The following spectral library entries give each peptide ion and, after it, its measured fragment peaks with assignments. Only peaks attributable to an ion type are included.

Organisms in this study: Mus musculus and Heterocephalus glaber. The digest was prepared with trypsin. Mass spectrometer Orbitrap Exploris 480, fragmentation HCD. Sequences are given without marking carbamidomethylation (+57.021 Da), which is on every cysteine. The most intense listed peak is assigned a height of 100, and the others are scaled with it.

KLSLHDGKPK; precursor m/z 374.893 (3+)
110.071 94 = H immonium
129.102 100 = y1-18
147.113 21 = y1
173.129 32 = internal LS-28
201.124 23 = internal LS
226.155 35 = y2-18
244.166 55 = y2
253.094 17 = internal HD
281.672 13 = b5-17^2+
312.193 10 = b3-17
332.184 24 = y6-18^2+
338.182 9 = internal SLH
339.183 11 = b6-17^2+
341.189 61 = y6^2+
369.218 41 = prec-17^3+
388.720 14 = y7-18^2+
397.731 16 = y7^2+
425.276 13 = b4-17
429.282 35 = y4
432.241 24 = y8-18^2+
438.209 31 = internal HDGK
441.246 58 = y8^2+
442.305 12 = b4
451.267 10 = internal LSLH
488.782 30 = b9^2+
497.788 61 = y9^2+
526.299 13 = y5-18
544.310 66 = y5
663.356 10 = y6-18
681.368 36 = y6
751.410 27 = b7
794.450 10 = y7
ID confidence: 0.99

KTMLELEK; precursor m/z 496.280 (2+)
129.102 85 = y1-18
130.086 17 = y1-17
147.113 29 = y1
213.123 8 = b2-17
225.125 4 = internal LE-18
233.097 8 = internal TM
243.135 8 = internal LE
245.132 8 = internal ML
258.146 17 = y2-18
276.156 14 = y2
346.181 7 = internal TML
356.220 5 = internal LEL
374.176 13 = internal MLE
389.241 23 = y3
475.224 14 = internal TMLE
485.262 4 = internal LELE
487.767 22 = prec-17^2+
500.272 6 = y4-18
518.284 14 = y4
586.286 9 = b5-17
603.317 9 = b5
631.368 24 = y5
716.407 12 = b6
762.408 65 = y6
845.447 14 = b7
863.457 100 = y7
ID confidence: 0.99